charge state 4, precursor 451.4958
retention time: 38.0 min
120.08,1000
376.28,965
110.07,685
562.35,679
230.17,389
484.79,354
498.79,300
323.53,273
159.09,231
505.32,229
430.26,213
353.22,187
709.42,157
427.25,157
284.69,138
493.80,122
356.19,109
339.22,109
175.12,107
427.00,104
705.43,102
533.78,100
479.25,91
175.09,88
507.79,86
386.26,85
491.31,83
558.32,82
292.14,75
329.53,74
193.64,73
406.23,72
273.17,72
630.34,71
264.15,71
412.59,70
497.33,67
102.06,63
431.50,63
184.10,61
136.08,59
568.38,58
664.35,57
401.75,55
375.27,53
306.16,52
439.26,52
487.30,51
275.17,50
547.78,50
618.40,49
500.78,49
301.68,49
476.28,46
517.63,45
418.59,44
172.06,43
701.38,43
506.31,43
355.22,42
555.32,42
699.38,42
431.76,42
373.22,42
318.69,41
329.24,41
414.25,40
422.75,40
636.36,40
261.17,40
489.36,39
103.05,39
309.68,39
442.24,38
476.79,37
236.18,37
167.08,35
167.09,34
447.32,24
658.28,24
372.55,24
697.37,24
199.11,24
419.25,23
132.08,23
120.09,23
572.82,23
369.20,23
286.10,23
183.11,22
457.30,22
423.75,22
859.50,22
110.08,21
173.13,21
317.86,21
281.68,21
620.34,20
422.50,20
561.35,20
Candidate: [+229.1629]-RLS[+79.9663]HPGHFWK[+229.1629]
Match probability: 99%
Other contenders: nothing close
Modified residues: a TMT 6/10/11-plex tag on the N-terminus, phosphorylation on S3 and a TMT 6/10/11-plex tag on K10 | Chemical formula: C76[13C]8H126N21[15N]2O19P | Precursor error: -0.3 ppm | Explained intensity: 58% | Precursor neutral mass: 1801.954 Da
Matched peaks: 110.07 [imm. H], 120.08 [imm. F], 159.09 [imm. W], 193.64 [b1 2+], 230.17 [intact tag], 273.17 [y2-NH3 2+], 281.68 [y2 2+], 284.69 [b3-H3PO4 2+], 292.14 [int. HPG], 353.22 [b4-H3PO4 2+], 355.22 [y3 2+], 376.28 [y1], 401.75 [b5-H3PO4 2+], 423.75 [y4 2+], 427.00 [precursor-H3PO4 4+], 427.25 [precursor-H3PO4 4+ isotope], 430.26 [b6-H3PO4 2+], 479.25 [b6 2+], 498.79 [b7-H3PO4 2+], 500.78 [y6 2+], 547.78 [b7 2+], 562.35 [y2], 568.38 [b3-H3PO4], 705.43 [b4-H3PO4], 709.42 [y3], 859.50 [b6-H3PO4]

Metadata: Sample source (organism): Mus musculus. Experimental condition: material: liver; extract: phosphopeptides (IMAC enrichment). The proteins were cleaved with trypsin. Acquisition: HCD on Q Exactive Plus.